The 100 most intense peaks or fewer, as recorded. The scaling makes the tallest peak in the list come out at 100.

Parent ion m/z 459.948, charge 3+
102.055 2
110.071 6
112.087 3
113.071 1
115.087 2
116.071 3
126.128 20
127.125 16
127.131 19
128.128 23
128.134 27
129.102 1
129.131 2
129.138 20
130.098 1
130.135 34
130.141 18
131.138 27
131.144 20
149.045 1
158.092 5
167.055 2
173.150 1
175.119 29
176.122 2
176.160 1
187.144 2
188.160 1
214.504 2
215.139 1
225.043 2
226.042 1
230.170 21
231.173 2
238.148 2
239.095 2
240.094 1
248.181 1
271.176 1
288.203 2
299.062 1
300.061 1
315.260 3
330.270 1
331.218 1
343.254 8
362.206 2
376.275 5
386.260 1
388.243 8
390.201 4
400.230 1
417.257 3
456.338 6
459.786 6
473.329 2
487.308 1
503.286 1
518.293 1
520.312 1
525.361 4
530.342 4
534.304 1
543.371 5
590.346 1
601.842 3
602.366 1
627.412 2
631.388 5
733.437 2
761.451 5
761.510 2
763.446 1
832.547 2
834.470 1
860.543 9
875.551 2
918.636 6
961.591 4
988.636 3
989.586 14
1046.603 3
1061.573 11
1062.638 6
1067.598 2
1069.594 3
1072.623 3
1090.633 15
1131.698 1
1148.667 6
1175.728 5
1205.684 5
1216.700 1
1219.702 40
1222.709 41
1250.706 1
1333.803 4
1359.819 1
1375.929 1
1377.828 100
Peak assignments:
m/z 175.119: y1
m/z 288.203: y2
m/z 518.293: y4
m/z 875.551: y5
m/z 988.636: y6
m/z 390.201: b1
m/z 503.286: b2
m/z 860.543: b3
m/z 989.586: b4
m/z 1090.633: b5
m/z 602.366: b6++
m/z 158.092: y1-NH3
m/z 271.176: y2-NH3
m/z 1072.623: b5-H2O
m/z 362.206: a1
m/z 832.547: a3
m/z 961.591: a4
m/z 1062.638: a5
m/z 1377.828: precursor
m/z 102.055: imm(E)
m/z 112.087: imm(R-NH3)
m/z 230.170: cleaved tag
m/z 126.128: reporter ion
m/z 127.125: reporter ion
m/z 127.131: reporter ion
m/z 128.128: reporter ion
m/z 128.134: reporter ion
m/z 129.131: reporter ion
m/z 129.138: reporter ion
m/z 130.135: reporter ion
m/z 130.141: reporter ion
m/z 131.138: reporter ion
m/z 131.144: reporter ion
m/z 176.122: y1 isotope
m/z 231.173: cleaved tag isotope
Candidate: [TMT6plex]-C[Carbamidomethyl]IK[TMT6plex]ETLR (0.99)
Calculated monoisotopic mass: 1376.8216 Da
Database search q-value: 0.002
From protein: Lanosterol 14-alpha demethylase (CYP51A1, Q16850)
Taxon: Homo sapiens
Observed mass: 1376.822 Da
Order not shown by the fragments: none

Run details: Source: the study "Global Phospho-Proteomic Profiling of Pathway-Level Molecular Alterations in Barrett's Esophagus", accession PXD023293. Species sampled: Homo sapiens. The sample: material: esophageal biopsy; multiplexed: Barrett's esophagus, paired adjacent normal and non-Barrett's control biopsies. The proteins had been digested by trypsin. Spectrometer: Q Exactive HF-X. Fragment m/z values are singly charged equivalents where a charge could be assigned, and as recorded otherwise.